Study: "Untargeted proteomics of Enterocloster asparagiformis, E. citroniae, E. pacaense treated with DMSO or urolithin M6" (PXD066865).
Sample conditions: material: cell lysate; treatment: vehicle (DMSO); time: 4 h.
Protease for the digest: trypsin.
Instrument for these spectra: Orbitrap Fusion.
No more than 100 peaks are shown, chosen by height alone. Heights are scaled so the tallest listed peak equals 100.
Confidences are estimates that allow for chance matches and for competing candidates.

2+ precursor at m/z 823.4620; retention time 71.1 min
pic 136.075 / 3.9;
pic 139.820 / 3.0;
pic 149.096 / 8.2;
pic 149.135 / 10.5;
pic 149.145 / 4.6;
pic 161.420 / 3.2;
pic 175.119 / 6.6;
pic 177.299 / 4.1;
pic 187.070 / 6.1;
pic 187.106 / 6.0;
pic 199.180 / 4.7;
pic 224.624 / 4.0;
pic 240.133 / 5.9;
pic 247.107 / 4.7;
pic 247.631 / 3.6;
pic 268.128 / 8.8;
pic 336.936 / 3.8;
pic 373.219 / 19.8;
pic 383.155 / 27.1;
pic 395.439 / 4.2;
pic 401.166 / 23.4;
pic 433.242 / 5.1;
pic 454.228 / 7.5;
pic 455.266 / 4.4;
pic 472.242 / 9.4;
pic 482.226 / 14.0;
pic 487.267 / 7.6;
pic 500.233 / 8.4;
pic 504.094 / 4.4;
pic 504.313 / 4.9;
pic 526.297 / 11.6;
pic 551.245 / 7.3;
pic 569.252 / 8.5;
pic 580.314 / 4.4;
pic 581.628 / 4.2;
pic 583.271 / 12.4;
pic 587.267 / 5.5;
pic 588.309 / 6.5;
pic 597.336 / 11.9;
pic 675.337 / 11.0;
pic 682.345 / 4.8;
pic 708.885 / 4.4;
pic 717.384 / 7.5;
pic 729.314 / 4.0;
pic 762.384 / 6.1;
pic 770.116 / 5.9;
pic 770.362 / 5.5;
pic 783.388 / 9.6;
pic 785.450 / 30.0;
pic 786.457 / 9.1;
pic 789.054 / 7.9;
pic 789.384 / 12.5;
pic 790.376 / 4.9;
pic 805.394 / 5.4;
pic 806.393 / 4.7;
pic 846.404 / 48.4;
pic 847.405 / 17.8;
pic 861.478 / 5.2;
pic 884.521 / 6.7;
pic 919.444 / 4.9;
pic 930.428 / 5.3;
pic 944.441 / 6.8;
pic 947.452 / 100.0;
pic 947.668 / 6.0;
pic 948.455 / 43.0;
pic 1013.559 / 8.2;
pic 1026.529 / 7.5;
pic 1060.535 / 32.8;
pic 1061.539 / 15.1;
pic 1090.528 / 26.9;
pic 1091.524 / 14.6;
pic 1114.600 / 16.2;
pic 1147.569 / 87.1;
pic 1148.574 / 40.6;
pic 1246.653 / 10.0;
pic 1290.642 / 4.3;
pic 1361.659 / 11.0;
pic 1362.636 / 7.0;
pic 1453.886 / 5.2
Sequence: VLYGVTEVPSTPAGKK (prob. 90%)
Chemical formula: C75H124N18O23
Calculated monoisotopic mass: 1644.9087 Da
Precursor error: +0.5 ppm
Matched intensity: 10%
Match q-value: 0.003
Ion assignments:
136.075: immonium Y
433.242: b_4
708.885: y_14-NH3++
717.384: y_14++
785.450: y_8
786.457: y_8 M+1
861.478: b_8
884.521: y_9
1013.559: y_10
1114.600: y_11
Likely interfering peptide: EGVDVSITGNSTNPTR (2+, m/z 823.90): y_1 175.119, b_2 187.070, y_3 373.219, b_4 401.166, b_5 500.233, b_6 587.267, y_5 588.309, y_6 675.337, y_7 789.384, y_8 846.404, y_9 947.452, y_10 1060.535, y_11 1147.569, y_13 1361.659